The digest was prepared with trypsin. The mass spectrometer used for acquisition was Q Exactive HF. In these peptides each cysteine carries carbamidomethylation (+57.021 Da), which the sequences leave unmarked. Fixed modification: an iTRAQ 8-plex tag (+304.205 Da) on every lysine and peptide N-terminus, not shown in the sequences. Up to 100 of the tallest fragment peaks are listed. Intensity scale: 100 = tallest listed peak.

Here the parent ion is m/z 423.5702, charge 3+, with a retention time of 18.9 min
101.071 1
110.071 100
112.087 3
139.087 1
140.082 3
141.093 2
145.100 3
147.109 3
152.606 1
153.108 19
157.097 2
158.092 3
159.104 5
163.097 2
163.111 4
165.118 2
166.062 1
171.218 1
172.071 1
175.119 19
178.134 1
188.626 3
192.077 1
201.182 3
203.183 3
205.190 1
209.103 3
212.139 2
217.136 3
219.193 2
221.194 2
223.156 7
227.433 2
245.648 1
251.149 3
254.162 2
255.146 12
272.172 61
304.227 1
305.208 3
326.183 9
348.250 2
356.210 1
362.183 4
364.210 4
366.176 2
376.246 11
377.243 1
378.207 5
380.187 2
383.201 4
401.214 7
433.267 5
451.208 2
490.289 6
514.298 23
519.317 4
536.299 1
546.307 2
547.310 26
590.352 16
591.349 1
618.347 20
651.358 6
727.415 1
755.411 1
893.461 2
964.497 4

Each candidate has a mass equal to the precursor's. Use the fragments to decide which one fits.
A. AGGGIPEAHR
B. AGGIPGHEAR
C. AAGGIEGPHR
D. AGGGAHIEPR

D (AGGGAHIEPR). Totals of matched b and y ions: 6 for A, 5 for B, 4 for C and 14 for D.

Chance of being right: 0.99
Assignments: 110.071 imm H, 272.172 y2, 547.310 b4, 514.298 y4, 618.347 b5, 175.119 y1, 590.352 a5, 255.146 y2-NH3, 376.246 b1, 326.183 y5 2+, 223.156 HI-CO internal, 401.214 y3, 490.289 b3, 651.358 y5, 433.267 b2, 378.207 b6 2+, 383.201 y3-H2O, 519.317 a4, 251.149 HI internal, 112.087 imm R-NH3, 158.092 y1-NH3, 209.103 AH internal, 893.461 y9, 254.162 y2-H2O, 348.250 a1, 172.071 GGG internal, 755.411 b6, 727.415 a6